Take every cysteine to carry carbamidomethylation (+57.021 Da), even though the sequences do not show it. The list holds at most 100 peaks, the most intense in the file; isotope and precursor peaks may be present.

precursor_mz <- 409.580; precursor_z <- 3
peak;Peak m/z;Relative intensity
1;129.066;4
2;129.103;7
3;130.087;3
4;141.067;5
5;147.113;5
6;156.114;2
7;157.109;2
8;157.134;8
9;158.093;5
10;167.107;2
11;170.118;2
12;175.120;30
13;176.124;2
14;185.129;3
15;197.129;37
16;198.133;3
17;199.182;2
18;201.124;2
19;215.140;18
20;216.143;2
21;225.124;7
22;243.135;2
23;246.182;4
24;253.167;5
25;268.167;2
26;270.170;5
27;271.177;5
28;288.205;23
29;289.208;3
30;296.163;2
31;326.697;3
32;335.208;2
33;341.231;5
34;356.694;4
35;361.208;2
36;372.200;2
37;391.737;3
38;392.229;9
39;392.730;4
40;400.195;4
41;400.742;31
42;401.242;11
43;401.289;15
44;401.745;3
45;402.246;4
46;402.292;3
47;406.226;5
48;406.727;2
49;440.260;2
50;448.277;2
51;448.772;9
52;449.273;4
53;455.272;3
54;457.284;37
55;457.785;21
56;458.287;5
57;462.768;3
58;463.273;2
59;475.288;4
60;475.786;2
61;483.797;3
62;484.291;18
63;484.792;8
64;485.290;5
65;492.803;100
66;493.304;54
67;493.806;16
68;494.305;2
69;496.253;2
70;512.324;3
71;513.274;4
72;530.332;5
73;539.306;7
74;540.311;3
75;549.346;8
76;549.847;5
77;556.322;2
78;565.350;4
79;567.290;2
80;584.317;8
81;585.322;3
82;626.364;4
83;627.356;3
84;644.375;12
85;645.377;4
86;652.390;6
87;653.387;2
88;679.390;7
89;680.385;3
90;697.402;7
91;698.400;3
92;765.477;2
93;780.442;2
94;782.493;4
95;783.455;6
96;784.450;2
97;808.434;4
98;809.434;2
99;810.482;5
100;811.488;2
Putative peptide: ELALRNELIR
How sure: 0.99
Other contenders: none close
Theoretical neutral mass: 1225.7143 Da
Backbone bonds with an ion: 9 of 9
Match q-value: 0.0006
Observed mass: 1225.718 Da
Assigned peaks: [(157.109, "y1-H2O"), (157.134, "internal-LA-CO"), (158.093, "y1-NH3"), (175.120, "y1"), (176.124, "y1 isotope"), (185.129, "internal-LA"), (215.140, "a2"), (216.143, "a2 isotope"), (225.124, "b2-H2O"), (243.135, "b2"), (271.177, "y2-NH3"), (288.205, "y2"), (289.208, "y2 isotope"), (296.163, "b3-H2O"), (341.231, "internal-ALR"), (391.737, "y6-H2O²⁺"), (392.229, "y6-NH3²⁺"), (392.730, "y6-NH3²⁺ isotope"), (400.195, "internal-RNE"), (400.742, "y6²⁺"), (401.242, "y6²⁺ isotope"), (401.289, "y3"), (401.745, "y6²⁺ 2nd isotope"), (402.292, "y3 isotope"), (448.277, "y7-H2O²⁺"), (448.772, "y7-NH3²⁺"), (449.273, "y7-NH3²⁺ isotope"), (455.272, "internal-ALRN"), (457.284, "y7²⁺"), (457.785, "y7²⁺ isotope"), (458.287, "y7²⁺ 2nd isotope"), (483.797, "y8-H2O²⁺"), (484.291, "y8-NH3²⁺"), (484.792, "y8-NH3²⁺ isotope"), (485.290, "y8-NH3²⁺ 2nd isotope"), (492.803, "y8²⁺"), (493.304, "y8²⁺ isotope"), (493.806, "y8²⁺ 2nd isotope"), (494.305, "y8²⁺ 3rd isotope"), (512.324, "y4-H2O"), (530.332, "y4"), (549.346, "y9²⁺"), (549.847, "y9²⁺ isotope"), (565.350, "b5-H2O"), (626.364, "y5-H2O"), (644.375, "y5"), (645.377, "y5 isotope"), (679.390, "b6-H2O"), (697.402, "b6"), (698.400, "b6 isotope"), (783.455, "y6-NH3"), (808.434, "b7-H2O"), (809.434, "b7-H2O isotope")]

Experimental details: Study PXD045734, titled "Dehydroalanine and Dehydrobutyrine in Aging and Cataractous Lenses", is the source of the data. Organism(s): Homo sapiens. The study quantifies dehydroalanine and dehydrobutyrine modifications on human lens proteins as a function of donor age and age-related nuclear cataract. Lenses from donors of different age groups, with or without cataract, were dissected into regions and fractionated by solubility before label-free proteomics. Recorded for this sample: material: lens fiber cells; extract: urea-insoluble fraction; lens region: outer nucleus. Protease for the digest: trypsin. The instrument was Q Exactive, and the fragmentation method was HCD.